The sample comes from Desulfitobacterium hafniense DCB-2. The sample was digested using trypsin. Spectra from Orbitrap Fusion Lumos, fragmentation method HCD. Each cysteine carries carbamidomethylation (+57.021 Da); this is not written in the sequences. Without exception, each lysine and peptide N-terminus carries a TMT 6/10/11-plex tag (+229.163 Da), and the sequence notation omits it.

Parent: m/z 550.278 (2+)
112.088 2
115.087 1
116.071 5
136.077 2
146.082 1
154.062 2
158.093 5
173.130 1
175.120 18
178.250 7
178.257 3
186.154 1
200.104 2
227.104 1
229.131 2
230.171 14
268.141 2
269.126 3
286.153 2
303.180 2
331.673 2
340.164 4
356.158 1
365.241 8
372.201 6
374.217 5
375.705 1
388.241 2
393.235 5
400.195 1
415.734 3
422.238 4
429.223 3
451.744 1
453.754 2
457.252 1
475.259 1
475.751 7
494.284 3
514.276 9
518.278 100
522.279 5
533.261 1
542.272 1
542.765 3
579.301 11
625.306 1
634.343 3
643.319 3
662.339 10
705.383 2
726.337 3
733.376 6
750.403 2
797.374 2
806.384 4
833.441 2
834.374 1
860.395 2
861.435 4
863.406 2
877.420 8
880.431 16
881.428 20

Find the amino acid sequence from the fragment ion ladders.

The neutral mass calculated from the precursor m/z 550.278 and charge 2+ is 1098.541 Da.

In the y series, reading runs from the C-terminus and begins at water plus a proton (19.018):
y1 175.120: +156.102 = R
y2 303.180: +128.060 = Q
y3 374.217: +71.037 = A
From: last y ion; to: whole peptide (MH+); difference: 725.33 = an unread stretch

b ions in order from the N-terminus, measured from a proton (1.007):
b1 393.235: +392.228 = Y with the terminal +229.16
b2 522.279: +129.044 = E
b3 579.301: +57.022 = G
b4 726.337: +147.036 = M(+15.99)
b5 797.374: +71.037 = A
Step from the final b ion to the whole peptide (MH+ - H2O): 284.16 = tentatively Q + R, order unknown

The spectrum matches YEGM[Oxidation]AQR, whose calculated mass is 1098.533 Da.

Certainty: 0.99
Interpreted peaks: immonium R-NH3 112.088, immonium Y 136.077, y1-NH3 158.093, y1 175.120, whole tag 230.171, y2-NH3 286.153, y2 303.180, a1 365.241, y3 374.217, b1 393.235, y4-CH4SO 457.252, a2 494.284, y5-CH4SO 514.276, precursor-CH4SO²⁺ 518.278, b2 522.279, b3 579.301, y6-CH4SO 643.319, b4-CH4SO 662.339, b4 726.337, b5-CH4SO 733.376, b5 797.374, b6-CH4SO 861.435